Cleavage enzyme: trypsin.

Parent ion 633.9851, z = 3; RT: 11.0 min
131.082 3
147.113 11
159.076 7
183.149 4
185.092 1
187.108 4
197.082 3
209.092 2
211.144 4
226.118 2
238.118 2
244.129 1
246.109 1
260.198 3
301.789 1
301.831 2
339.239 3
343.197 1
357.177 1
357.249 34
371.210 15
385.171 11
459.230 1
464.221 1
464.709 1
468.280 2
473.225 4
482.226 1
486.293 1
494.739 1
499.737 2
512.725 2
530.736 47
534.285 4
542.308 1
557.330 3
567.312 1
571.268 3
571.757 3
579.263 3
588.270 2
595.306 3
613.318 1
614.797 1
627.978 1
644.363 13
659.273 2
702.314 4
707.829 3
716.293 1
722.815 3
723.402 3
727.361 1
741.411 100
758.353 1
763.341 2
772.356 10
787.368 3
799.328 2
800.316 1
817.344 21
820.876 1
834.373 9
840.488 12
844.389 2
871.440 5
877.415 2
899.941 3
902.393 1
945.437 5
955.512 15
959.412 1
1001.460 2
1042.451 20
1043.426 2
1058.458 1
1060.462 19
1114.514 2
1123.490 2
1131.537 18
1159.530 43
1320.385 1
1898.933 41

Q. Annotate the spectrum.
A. 147.113 y1, 260.198 y2, 357.249 y3, 486.293 y4, 557.330 y5, 644.363 y6, 741.411 y7, 371.210 y7 2+, 840.488 y8, 955.512 y9, 542.308 y10 2+, 871.440 y16 2+, 899.941 y17 2+, 159.076 b2, 246.109 b3, 459.230 b5, 588.270 b6, 702.314 b7, 817.344 b8, 945.437 b9, 473.225 b9 2+, 1060.462 b10, 530.736 b10 2+, 1159.530 b11, 707.829 b14 2+, 772.356 b15 2+, 820.876 b16 2+, 877.415 b17 2+, 339.239 y3-H2O, 468.280 y4-H2O, 723.402 y7-H2O, 799.328 b8-H2O, 800.316 b8-NH3, 464.221 b9-H2O 2+, 464.709 b9-NH3 2+, 1042.451 b10-H2O, 1043.426 b10-NH3, 571.268 b11-H2O 2+, 571.757 b11-NH3 2+, 763.341 b15-H2O 2+, 131.082 a2, 1131.537 a11, 627.978 prec-H2O 3+, 183.149 int(PL-CO), 185.092 int(PS), 211.144 int(PL), 244.129 int(DK), 343.197 int(KDV), 385.171 int(PSAE), 482.226 int(PSAEP), 595.306 int(PSAEPL)

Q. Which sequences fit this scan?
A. TGSGRENDKDVPSAEPLK
Confidence: 0.99

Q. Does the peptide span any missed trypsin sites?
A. n = 2; after R5 and K9.